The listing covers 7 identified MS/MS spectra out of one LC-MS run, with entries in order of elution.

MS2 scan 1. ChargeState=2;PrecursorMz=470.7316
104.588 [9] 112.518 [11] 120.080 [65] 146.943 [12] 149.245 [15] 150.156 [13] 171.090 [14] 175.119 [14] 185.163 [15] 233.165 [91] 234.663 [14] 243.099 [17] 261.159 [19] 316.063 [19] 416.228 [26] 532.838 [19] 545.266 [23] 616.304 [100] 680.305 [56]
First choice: FLM[Oxidation]ASNNK (90%)
Marked peaks:
m/z 120.080: imm. F
m/z 233.165: a2
m/z 261.159: b2
m/z 616.304: y6-CH4SO
m/z 680.305: b6

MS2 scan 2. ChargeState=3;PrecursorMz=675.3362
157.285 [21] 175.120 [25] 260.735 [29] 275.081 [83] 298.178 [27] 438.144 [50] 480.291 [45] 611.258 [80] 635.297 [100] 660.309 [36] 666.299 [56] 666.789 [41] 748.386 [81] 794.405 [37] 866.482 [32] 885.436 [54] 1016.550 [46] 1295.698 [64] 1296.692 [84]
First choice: NC[Carbamidomethyl]YYKPSILHLSGEGSAK (90%)
Marked peaks:
m/z 275.081: b2
m/z 298.178: PSI internal
m/z 438.144: b3
m/z 635.297: y7
m/z 748.386: y8
m/z 885.436: y9
m/z 1295.698: y13
m/z 1296.692: y13 isotope

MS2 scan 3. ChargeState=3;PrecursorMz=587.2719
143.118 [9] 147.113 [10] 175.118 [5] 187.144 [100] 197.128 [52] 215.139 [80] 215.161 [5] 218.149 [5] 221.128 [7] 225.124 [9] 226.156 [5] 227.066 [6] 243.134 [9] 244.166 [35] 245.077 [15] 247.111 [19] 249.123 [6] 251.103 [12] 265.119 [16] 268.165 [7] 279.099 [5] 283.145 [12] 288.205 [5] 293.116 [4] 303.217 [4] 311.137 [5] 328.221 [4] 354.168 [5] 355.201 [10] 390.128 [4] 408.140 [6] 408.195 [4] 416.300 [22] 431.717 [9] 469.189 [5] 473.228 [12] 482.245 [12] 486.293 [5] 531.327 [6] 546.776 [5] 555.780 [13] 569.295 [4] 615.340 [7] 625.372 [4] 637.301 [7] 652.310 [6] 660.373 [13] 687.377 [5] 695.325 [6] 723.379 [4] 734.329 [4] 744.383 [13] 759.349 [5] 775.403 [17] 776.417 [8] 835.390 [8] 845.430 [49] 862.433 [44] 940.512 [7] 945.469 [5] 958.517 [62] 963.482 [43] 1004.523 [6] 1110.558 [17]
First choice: EIEDYFTSDEDIRK (99%)
Marked peaks:
m/z 147.113: y1
m/z 215.139: a2
m/z 225.124: b2-H2O
m/z 243.134: b2
m/z 303.217: y2
m/z 354.168: b3-H2O
m/z 408.140: EDY internal
m/z 416.300: y3
m/z 431.717: y7++
m/z 469.189: b4-H2O
m/z 482.245: y8++
m/z 531.327: y4
m/z 546.776: y9-H2O++
m/z 555.780: y9++
m/z 637.301: y10++
m/z 660.373: y5
m/z 759.349: y12++
m/z 775.403: y6
m/z 862.433: y7
m/z 945.469: y8-H2O
m/z 963.482: y8
m/z 1110.558: y9
Further peaks fit a co-eluting peptide: TLLTEEIEPK, 2+, precursor 586.82. Ions: y2 244.166, y4 486.293, y5 615.340, y6 744.383, y7 845.430, y8 958.517

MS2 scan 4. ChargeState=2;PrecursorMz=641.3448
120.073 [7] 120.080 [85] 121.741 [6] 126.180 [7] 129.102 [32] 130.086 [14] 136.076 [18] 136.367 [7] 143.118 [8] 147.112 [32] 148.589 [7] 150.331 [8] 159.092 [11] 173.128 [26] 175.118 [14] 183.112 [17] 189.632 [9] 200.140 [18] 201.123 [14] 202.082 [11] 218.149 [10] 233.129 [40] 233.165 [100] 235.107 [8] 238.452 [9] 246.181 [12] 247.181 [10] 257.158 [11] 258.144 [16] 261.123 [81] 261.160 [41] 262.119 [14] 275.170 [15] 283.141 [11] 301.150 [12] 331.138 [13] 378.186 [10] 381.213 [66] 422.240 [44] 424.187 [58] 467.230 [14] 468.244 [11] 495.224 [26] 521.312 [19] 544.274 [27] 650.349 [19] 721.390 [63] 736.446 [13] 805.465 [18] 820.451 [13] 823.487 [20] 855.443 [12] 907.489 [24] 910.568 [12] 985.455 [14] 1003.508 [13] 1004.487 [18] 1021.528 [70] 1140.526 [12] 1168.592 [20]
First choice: IFNSVAEVFQK (99%)
Marked peaks:
m/z 120.080: imm. F
m/z 129.102: y1-H2O
m/z 130.086: y1-NH3
m/z 147.112: y1
m/z 202.082: NS internal
m/z 233.165: a2
m/z 257.158: y2-H2O
m/z 258.144: y2-NH3
m/z 261.160: b2
m/z 262.119: FN internal
m/z 275.170: y2
m/z 283.141: NSV-H2O internal
m/z 301.150: NSV internal
m/z 422.240: y3
m/z 521.312: y4
m/z 544.274: b5-NH3
m/z 650.349: y5
m/z 721.390: y6
m/z 820.451: y7
m/z 907.489: y8
m/z 1003.508: y9-H2O
m/z 1004.487: y9-NH3
m/z 1021.528: y9
m/z 1168.592: y10

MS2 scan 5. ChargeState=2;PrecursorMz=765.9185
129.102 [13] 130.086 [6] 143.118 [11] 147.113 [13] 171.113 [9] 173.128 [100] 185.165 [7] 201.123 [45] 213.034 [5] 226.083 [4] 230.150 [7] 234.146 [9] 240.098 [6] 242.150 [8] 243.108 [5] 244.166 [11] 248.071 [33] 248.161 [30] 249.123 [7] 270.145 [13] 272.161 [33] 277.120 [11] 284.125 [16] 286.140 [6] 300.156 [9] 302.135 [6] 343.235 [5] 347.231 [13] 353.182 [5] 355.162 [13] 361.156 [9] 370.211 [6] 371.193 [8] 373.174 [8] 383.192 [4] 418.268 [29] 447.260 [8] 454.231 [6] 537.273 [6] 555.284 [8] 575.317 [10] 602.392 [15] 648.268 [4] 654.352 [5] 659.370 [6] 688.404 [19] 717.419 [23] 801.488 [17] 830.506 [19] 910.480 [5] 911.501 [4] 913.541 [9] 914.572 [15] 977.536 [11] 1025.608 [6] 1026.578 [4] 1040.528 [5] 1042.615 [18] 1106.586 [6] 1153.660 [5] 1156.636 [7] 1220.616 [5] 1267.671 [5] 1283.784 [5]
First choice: SC[Carbamidomethyl]LQQLILQNVSK (99%)
Marked peaks:
m/z 129.102: y1-H2O
m/z 130.086: y1-NH3
m/z 147.113: y1
m/z 234.146: y2
m/z 248.071: b2
m/z 361.156: b3
m/z 370.211: LQQ internal
m/z 447.260: y4
m/z 575.317: y5
m/z 688.404: y6
m/z 801.488: y7
m/z 914.572: y8
m/z 1025.608: y9-NH3
m/z 1153.660: y10-NH3
m/z 1283.784: y11

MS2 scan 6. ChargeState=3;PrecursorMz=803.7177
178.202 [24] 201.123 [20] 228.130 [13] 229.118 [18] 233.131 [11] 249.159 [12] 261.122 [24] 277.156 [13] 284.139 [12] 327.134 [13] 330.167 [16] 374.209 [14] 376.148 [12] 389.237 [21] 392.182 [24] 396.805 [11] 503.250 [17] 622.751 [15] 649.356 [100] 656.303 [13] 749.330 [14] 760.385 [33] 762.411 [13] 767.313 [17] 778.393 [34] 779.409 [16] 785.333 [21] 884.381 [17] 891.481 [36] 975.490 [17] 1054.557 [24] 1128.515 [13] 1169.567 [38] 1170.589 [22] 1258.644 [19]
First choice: LDYYTEVQDLDYLEPYIEK (99%)
Marked peaks:
m/z 201.123: a2
m/z 229.118: b2
m/z 249.159: YL-CO internal
m/z 261.122: PY internal
m/z 277.156: YL internal
m/z 327.134: YY internal
m/z 330.167: TEV internal
m/z 374.209: PYI internal
m/z 389.237: y3
m/z 392.182: b3
m/z 503.250: YLEP internal
m/z 649.356: y5
m/z 656.303: b5
m/z 760.385: y6-H2O
m/z 767.313: b6-H2O
m/z 778.393: y6
m/z 785.333: b6
m/z 891.481: y7
m/z 1054.557: y8
m/z 1169.567: y9

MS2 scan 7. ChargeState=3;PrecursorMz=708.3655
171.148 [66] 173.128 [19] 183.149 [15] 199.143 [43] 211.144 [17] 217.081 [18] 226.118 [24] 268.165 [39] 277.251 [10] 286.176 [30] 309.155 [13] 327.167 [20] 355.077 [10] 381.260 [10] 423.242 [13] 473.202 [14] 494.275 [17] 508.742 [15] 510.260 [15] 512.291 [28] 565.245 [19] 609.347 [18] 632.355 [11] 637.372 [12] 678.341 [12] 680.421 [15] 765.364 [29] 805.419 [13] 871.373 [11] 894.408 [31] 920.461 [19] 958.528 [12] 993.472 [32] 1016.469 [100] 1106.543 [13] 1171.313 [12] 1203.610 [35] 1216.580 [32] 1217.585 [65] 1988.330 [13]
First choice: TDLYSINIPLVESLSDDTK (90%)
Marked peaks:
m/z 217.081: b2
m/z 565.245: y5
m/z 678.341: y6
m/z 765.364: y7
m/z 894.408: y8
m/z 920.461: b8
m/z 993.472: y9
m/z 1106.543: y10
m/z 1203.610: y11

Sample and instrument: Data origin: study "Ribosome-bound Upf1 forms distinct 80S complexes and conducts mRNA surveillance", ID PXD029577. Species of origin: Saccharomyces cerevisiae. Sample conditions: method: Orbitrap Fusion Lumos, C-terminal FLAG tag dataset. Protease used: trypsin.